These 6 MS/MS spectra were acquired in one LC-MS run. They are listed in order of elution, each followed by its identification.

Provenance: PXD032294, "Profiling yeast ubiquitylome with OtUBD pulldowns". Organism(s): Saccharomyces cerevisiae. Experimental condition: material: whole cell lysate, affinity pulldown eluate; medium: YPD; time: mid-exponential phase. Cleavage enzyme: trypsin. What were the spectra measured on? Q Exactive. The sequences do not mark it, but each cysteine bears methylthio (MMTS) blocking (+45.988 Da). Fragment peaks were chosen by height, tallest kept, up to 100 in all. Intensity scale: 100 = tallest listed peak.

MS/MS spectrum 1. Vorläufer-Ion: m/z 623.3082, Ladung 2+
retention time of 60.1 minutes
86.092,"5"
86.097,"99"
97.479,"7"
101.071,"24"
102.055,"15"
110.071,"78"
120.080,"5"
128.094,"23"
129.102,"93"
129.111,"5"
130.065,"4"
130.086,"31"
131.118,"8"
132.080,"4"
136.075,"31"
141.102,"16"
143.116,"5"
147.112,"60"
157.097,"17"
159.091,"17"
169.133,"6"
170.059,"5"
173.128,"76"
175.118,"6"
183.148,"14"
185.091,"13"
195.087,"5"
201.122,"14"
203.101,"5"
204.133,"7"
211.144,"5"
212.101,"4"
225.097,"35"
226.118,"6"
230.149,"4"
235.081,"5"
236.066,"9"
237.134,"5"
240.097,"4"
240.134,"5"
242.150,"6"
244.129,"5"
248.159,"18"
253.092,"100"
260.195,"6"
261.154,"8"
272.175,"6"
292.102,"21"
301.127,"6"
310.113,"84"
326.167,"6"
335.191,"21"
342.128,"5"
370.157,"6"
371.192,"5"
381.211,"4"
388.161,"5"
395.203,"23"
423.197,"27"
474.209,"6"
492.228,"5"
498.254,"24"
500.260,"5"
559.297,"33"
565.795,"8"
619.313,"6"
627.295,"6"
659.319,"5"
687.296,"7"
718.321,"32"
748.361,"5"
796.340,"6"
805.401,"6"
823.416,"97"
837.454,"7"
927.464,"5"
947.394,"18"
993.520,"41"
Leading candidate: DHGLPVEYSTK
Reliability: 99%
Fragment matches: 147.112 is y1, 248.159 is y2, 335.191 is y3, 498.254 is y4, 627.295 is y5, 823.416 is y7, 993.520 is y9, 565.795 is y10^2, 253.092 is b2, 310.113 is b3, 423.197 is b4, 619.313 is b6, 748.361 is b7, 129.102 is y1-H2O, 130.086 is y1-NH3, 230.149 is y2-H2O, 805.401 is y7-H2O, 235.081 is b2-H2O, 292.102 is b3-H2O, 225.097 is a2, 395.203 is a4, 183.148 is int LP-CO, 195.087 is int HG, 211.144 is int LP, 326.167 is int PVE, 86.097 is L/I immonium, 102.055 is E immonium, 110.071 is H immonium, 136.075 is Y immonium

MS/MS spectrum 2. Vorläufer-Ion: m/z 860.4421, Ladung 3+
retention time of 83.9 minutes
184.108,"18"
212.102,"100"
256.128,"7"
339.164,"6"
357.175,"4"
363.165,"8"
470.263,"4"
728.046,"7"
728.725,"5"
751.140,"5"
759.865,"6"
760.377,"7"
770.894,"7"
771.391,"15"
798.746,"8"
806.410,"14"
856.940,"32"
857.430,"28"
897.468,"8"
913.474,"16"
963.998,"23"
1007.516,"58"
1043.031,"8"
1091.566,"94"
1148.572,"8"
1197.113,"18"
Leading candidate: SVPNPASTLTASQSNARPSPPTAATR
Reliability: 90%
Fragment matches: 897.468 is y9, 770.894 is y15^2, 806.410 is y16^2, 856.940 is y17^2, 913.474 is y18^2, 963.998 is y19^2, 1007.516 is y20^2, 1043.031 is y21^2, 1091.566 is y22^2, 1148.572 is y23^2, 1197.113 is y24^2, 184.108 is int PN-CO, 212.102 is int PN, 256.128 is int PAS, 357.175 is int PAST

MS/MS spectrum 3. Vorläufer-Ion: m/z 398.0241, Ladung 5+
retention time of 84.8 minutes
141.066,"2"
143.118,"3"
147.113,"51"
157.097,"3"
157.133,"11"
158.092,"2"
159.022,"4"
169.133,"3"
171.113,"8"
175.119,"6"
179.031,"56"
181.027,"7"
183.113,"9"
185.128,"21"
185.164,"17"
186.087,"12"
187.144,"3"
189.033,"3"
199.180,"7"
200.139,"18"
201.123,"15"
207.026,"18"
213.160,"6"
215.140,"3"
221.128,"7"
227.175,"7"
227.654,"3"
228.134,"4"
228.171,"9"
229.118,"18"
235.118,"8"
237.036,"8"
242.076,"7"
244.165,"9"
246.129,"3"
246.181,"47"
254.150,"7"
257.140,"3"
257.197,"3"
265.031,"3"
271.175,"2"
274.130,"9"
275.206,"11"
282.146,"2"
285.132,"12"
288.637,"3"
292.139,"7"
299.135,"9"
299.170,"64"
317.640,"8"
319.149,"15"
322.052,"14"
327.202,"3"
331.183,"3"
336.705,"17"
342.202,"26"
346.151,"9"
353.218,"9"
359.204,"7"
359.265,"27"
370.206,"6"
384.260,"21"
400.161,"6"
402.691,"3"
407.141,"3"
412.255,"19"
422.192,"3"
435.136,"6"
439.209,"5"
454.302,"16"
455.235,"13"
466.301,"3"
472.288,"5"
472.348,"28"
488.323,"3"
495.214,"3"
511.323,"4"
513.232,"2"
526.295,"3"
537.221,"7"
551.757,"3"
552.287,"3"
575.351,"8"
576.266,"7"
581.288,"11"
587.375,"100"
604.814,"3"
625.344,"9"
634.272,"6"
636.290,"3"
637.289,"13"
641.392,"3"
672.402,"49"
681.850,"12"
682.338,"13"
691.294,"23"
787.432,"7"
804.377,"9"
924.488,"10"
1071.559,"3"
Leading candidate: LANLVIGPHFHDPSNVKK
Reliability: 99%
Fragment matches: 147.113 is y1, 275.206 is y2, 488.323 is y4, 575.351 is y5, 672.402 is y6, 336.705 is y6^2, 787.432 is y7, 924.488 is y8, 1071.559 is y9, 604.814 is y10^2, 681.850 is y12^2, 185.128 is b2, 299.170 is b3, 412.255 is b4, 511.323 is b5, 257.197 is y2-H2O, 282.146 is b3-NH3, 157.133 is a2, 271.175 is a3, 384.260 is a4, 292.139 is int GPH, 299.135 is int PSN, 327.202 is int NLV, 400.161 is int FHD, 422.192 is int HFH, 439.209 is int GPHF, 526.295 is int PSNVK, 537.221 is int HFHD, 634.272 is int PHFHD

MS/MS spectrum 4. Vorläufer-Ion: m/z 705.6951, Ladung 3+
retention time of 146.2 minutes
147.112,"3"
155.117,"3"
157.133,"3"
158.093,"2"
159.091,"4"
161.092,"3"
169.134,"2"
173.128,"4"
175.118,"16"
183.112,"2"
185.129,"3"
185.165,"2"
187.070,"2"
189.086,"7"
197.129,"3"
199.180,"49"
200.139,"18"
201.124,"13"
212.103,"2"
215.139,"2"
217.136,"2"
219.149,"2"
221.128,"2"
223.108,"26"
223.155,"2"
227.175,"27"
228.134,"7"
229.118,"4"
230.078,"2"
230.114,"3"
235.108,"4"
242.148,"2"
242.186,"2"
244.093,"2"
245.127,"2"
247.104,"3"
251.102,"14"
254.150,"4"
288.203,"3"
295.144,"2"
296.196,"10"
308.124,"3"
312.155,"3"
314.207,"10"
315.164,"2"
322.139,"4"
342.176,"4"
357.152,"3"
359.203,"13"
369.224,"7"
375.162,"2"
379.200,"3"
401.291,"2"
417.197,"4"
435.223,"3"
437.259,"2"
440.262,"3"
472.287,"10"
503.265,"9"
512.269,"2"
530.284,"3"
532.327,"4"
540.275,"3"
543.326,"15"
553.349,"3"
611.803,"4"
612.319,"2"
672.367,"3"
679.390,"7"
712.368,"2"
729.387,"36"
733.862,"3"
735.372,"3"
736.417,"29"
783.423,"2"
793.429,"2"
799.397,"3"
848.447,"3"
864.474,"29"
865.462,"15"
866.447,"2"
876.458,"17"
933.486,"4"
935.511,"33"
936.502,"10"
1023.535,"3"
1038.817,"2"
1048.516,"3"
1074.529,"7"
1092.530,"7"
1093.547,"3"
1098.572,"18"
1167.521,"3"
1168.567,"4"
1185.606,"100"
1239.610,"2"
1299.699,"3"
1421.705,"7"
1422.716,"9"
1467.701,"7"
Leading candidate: SYGVLKPDMTFFGEALPSR
Reliability: 90%
Fragment matches: 175.118 is y1, 359.203 is y3, 472.287 is y4, 543.326 is y5, 672.367 is y6, 729.387 is y7, 876.458 is y8, 1023.535 is y9, 512.269 is y9^2, 1467.701 is y13, 251.102 is b2, 308.124 is b3, 1092.530 is b10, 1239.610 is b11, 158.093 is y1-NH3, 245.127 is y2-NH3, 342.176 is y3-NH3, 228.134 is y4-NH3^2, 712.368 is y7-NH3, 503.265 is y9-H2O^2, 1074.529 is b10-H2O, 611.803 is b11-NH3^2, 223.108 is a2
Probable co-eluting peptide: IISYAQGFMLIR/2 at m/z 706.39, with 227.175 is b2, 288.203 is y2, 314.207 is b3, 532.327 is y4, 736.417 is y6, 864.474 is y7, 935.511 is y8, 1098.572 is y9, 1185.606 is y10

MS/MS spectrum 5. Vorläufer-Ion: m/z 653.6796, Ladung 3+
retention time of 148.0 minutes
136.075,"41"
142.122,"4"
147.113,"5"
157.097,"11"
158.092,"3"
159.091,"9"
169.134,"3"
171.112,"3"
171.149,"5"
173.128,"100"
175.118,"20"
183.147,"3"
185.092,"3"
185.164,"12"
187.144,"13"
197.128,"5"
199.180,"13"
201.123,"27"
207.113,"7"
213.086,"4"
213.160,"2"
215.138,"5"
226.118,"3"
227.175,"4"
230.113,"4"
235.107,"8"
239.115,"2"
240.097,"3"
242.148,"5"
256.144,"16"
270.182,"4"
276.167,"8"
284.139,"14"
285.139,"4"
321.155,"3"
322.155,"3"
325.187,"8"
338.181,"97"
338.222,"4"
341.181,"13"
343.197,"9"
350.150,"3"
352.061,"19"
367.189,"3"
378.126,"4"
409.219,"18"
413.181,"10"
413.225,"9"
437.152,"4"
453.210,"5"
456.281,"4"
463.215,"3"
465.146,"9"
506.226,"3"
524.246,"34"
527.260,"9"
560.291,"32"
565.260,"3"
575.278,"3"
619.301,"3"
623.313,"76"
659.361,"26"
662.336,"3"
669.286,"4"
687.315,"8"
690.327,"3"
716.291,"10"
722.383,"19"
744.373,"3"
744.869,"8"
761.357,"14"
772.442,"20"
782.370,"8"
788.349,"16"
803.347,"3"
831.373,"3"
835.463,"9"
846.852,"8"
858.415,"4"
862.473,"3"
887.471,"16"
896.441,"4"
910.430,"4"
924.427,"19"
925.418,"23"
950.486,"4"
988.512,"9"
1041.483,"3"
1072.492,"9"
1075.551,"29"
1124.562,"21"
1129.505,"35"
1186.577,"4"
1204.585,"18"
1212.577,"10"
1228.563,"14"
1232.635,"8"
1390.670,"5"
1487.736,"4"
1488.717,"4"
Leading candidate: LTQLYKDFDLVVADYR
Reliability: 99%
Fragment matches: 175.118 is y1, 338.181 is y2, 453.210 is y3, 524.246 is y4, 623.313 is y5, 722.383 is y6, 835.463 is y7, 950.486 is y8, 1212.577 is y10, 215.138 is b2, 343.197 is b3, 456.281 is b4, 862.473 is b7, 1124.562 is b9, 158.092 is y1-NH3, 321.155 is y2-NH3, 662.336 is y11-NH3^2, 197.128 is b2-H2O, 325.187 is b3-H2O, 187.144 is a2, 270.182 is int VVA, 378.126 is int DFD, 506.226 is int KDFD, 136.075 is Y immonium

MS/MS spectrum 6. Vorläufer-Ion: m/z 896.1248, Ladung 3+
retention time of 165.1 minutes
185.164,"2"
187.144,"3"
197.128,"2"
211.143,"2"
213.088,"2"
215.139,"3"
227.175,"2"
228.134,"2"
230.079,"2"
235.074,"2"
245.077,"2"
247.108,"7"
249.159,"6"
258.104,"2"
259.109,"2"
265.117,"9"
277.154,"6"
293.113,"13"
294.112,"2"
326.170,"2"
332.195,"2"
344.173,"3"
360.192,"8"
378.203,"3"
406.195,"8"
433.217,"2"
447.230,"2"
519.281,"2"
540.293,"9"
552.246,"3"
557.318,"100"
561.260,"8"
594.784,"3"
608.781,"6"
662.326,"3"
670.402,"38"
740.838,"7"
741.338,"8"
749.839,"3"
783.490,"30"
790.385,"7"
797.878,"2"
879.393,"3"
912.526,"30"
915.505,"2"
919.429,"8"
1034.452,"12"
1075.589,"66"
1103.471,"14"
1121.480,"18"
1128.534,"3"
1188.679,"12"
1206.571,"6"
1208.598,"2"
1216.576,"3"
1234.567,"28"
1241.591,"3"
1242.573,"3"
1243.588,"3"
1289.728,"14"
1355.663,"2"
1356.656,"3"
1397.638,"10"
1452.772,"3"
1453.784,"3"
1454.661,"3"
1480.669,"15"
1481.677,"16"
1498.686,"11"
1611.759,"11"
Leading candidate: RFEQTQEDSLYTIYELLPVWR
Reliability: 99%
Fragment matches: 557.318 is y4, 670.402 is y5, 783.490 is y6, 912.526 is y7, 1075.589 is y8, 1188.679 is y9, 1289.728 is y10, 1452.772 is y11, 433.217 is b3, 662.326 is b5, 790.385 is b6, 919.429 is b7, 1034.452 is b8, 1121.480 is b9, 1234.567 is b10, 1397.638 is b11, 1498.686 is b12, 749.839 is b12^2, 1611.759 is b13, 344.173 is y2-NH3, 540.293 is y4-NH3, 1103.471 is b9-H2O, 552.246 is b9-H2O^2, 1216.576 is b10-H2O, 608.781 is b10-H2O^2, 1480.669 is b12-H2O, 1481.677 is b12-NH3, 740.838 is b12-H2O^2, 741.338 is b12-NH3^2, 797.878 is b13-NH3^2, 879.393 is b14-NH3^2, 1206.571 is a10, 187.144 is int TI-CO, 197.128 is int PV, 211.143 is int LP, 215.139 is int TI, 227.175 is int LL, 245.077 is int ED, 247.108 is int YT-H2O, 249.159 is int LY-CO, 265.117 is int YT, 277.154 is int LY, 293.113 is int YE, 360.192 is int LYT-H2O, 378.203 is int LYT, 406.195 is int IYE, 519.281 is int IYEL, 1453.784 is y11+i